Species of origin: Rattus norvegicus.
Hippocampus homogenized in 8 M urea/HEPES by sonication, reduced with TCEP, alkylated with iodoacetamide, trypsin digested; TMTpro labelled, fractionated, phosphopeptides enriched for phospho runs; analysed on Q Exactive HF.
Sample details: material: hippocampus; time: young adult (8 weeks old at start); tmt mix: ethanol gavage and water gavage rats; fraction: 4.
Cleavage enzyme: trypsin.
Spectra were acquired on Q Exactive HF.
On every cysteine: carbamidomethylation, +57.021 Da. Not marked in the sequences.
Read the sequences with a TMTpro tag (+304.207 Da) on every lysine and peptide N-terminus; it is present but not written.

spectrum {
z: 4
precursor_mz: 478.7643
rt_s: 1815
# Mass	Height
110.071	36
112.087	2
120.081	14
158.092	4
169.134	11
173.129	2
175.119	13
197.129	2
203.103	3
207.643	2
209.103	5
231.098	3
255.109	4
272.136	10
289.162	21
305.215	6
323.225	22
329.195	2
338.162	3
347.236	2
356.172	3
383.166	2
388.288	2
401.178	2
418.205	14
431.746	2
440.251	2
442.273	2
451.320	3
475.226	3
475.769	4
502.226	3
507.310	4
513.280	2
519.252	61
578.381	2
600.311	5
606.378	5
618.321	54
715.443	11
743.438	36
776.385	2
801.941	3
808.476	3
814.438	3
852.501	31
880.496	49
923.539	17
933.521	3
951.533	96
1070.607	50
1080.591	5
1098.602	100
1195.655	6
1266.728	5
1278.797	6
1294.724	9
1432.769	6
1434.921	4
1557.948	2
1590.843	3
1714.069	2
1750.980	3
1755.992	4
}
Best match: TTVHHAFPVVTENR
Reliability: 0.99
Modifications: only the fixed ones
Molecular formula: C79[13C]7H135N23[15N]2O24
Share of listed intensity explained: 88%
Bond coverage: 12 of 13
Order not fixed by the main ion series: T1-T2
Fragment annotation:
1098.602 b7
951.533 b6
519.252 y4
618.321 y5
1070.607 a7
880.496 b5
110.071 immonium H
743.438 b4
852.501 a5
289.162 y2
923.539 a6
120.081 immonium F
418.205 y3
175.119 y1
169.134 int. PV-CO
715.443 a4
272.136 y2-NH3
1294.724 b9
305.215 intact tag
1195.655 b8
1266.728 a9
209.103 int. HA
600.311 y5-H2O
606.378 b3
1080.591 b7-H2O
158.092 y1-NH3
507.310 b2
502.226 y4-NH3
933.521 b6-H2O
231.098 int. TE
203.103 int. TE-CO
814.438 y7
356.172 int. HAF
197.129 int. PV
401.178 y3-NH3
112.087 immonium R-NH3
431.746 b5-H2O 2+
578.381 a3